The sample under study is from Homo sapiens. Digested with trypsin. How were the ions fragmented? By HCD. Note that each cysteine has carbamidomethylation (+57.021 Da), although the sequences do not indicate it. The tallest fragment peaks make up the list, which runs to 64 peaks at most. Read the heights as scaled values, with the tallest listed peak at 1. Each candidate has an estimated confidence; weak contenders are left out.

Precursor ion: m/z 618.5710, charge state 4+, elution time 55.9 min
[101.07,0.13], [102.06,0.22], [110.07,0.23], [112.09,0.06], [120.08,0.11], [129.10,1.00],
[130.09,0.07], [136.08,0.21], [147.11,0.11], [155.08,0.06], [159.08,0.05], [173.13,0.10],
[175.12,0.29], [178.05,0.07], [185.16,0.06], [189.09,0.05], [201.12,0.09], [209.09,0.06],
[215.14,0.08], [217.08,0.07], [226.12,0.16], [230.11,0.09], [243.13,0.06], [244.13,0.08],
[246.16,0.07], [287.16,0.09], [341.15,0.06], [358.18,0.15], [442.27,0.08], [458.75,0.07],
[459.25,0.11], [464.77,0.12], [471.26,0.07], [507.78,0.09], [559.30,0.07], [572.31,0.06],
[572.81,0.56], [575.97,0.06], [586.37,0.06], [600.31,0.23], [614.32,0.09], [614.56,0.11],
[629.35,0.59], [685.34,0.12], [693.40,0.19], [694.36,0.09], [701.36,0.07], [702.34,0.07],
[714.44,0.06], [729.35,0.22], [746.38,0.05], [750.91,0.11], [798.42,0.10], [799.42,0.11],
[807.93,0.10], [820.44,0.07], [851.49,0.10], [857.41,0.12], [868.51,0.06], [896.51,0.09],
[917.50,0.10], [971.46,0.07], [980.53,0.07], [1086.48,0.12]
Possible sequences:
1) SNRIEEQNDKISELIERNQR | very strong, 99%
Elemental formula: C100H171N35O38
Calculated mass: 2470.2524 Da
Mass error: +1.0 ppm
Taxon: Homo sapiens
Observed mass: 2470.255 Da
Order not shown by the fragments: S1-R3, S12-E13, L14-E16, R17-Q19
What each peak is: 629.35 -> y10 2+; 572.81 -> y9 2+; 175.12 -> y1; 600.31 -> b5; 729.35 -> b6; 102.06 -> imm. E; 693.40 -> y11 2+; 358.18 -> b3; 101.07 -> imm. Q; 685.34 -> y5-NH3; 1086.48 -> b9; 464.77 -> y7 2+; 857.41 -> b7; 614.56 -> prec-NH3 4+ iso1; 750.91 -> y12 2+; 799.42 -> y13-NH3 2+; 807.93 -> y13 2+; 173.13 -> internal IS-CO; 798.42 -> y6-NH3; 287.16 -> y4 2+; 614.32 -> prec-NH3 4+; 201.12 -> internal IS; 215.14 -> internal IE-CO; 244.13 -> internal DK; 471.26 -> b4; 217.08 -> internal SE; 971.46 -> b8; 701.36 -> a6; 112.09 -> imm. R-NH3; 572.31 -> a5; 243.13 -> internal IE; 341.15 -> b3-NH3; 189.09 -> internal SE-CO